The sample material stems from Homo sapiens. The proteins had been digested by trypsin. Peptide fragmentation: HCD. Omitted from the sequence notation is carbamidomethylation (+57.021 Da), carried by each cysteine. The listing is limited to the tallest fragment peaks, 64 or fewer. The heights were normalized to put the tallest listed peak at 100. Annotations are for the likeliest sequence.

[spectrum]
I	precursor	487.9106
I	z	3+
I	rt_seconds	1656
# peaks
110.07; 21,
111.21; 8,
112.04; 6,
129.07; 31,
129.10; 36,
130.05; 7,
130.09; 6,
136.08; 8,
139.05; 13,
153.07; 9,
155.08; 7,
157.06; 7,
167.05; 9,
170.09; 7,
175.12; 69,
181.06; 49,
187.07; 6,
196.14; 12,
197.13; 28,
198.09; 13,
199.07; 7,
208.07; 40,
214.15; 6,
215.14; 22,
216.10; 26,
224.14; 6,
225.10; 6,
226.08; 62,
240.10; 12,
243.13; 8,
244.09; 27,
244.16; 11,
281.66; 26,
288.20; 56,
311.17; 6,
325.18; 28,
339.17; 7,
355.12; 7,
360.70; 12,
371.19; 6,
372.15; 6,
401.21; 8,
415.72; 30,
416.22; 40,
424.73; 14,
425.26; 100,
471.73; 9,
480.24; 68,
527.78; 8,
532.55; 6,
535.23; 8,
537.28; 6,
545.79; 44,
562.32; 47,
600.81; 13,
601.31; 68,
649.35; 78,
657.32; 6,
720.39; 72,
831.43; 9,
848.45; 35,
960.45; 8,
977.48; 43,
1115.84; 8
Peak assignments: 175.12 = y1 | 288.20 = y2 | 425.26 = y3 | 562.32 = y4 | 281.66 = y4 2+ | 649.35 = y5 | 325.18 = y5 2+ | 720.39 = y6 | 360.70 = y6 2+ | 848.45 = y7 | 424.73 = y7 2+ | 977.48 = y8 | 545.79 = y9 2+ | 157.06 = b1 | 244.09 = b2 | 372.15 = b3 | 831.43 = y7-NH3 | 415.72 = y7-H2O 2+ | 416.22 = y7-NH3 2+ | 480.24 = y8-H2O 2+ | 537.28 = y9-NH3 2+ | 600.81 = y10-H2O 2+ | 601.31 = y10-NH3 2+ | 226.08 = b2-H2O | 355.12 = b3-NH3 | 129.07 = a1 | 216.10 = a2 | 215.14 = int. IE-CO | 225.10 = int. SH | 243.13 = int. IE | 371.19 = int. QIE | 110.07 = immonium H
Likeliest peptide: [Acetyl]-NSQIEQASHHLR (firm, 99%)
Modified residues: acetylation on the N-terminus | Elemental formula: C60H96N22O21 | Organism: Homo sapiens | Neutral mass: 1460.710 Da | Order taken from the database: none